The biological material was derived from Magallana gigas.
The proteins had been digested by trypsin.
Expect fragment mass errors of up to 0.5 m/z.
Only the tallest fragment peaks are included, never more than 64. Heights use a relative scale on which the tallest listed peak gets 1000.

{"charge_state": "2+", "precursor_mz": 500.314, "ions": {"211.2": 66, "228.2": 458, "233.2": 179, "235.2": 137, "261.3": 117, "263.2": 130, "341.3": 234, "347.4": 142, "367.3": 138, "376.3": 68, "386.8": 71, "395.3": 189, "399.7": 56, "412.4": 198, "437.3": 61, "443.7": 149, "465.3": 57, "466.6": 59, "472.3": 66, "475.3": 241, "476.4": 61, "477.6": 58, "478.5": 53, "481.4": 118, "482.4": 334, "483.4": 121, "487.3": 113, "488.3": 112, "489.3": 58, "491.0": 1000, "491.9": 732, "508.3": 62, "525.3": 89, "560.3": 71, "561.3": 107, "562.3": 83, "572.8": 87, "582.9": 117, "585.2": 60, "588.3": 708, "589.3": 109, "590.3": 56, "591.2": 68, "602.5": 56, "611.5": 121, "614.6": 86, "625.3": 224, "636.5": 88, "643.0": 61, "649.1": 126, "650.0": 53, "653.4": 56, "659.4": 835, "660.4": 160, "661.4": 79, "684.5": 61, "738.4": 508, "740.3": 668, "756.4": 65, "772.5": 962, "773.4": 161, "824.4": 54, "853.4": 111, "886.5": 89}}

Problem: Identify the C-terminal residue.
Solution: Lysine (K)

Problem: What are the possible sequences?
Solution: LNLALQSIK
Certainty: near certain
Not ruled out: nothing close

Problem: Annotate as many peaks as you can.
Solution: 347.4 y3 +SIK | 475.3 y4 +Q | 588.3 y5 +L | 659.4 y6 +A | 772.5 y7 +L | 386.8 y7^2 | 886.5 y8 +N | 228.2 b2 +LN | 341.3 b3 +L | 412.4 b4 +A | 525.3 b5 +L | 653.4 b6 +Q | 740.3 b7 +S | 853.4 b8 +I | 211.2 b2-NH3 | 395.3 b4-NH3 | 508.3 b5-NH3 | 636.5 b6-NH3 | 491.0 precursor-H2O^2 | 476.4 y4 M+1 | 589.3 y5 M+1 | 660.4 y6 M+1 | 773.4 y7 M+1

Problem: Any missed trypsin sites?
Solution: None were missed.

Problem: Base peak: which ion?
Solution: The ion precursor-H2O^2 gives the peak at m/z 491.0; it corresponds to the whole peptide after loss of water.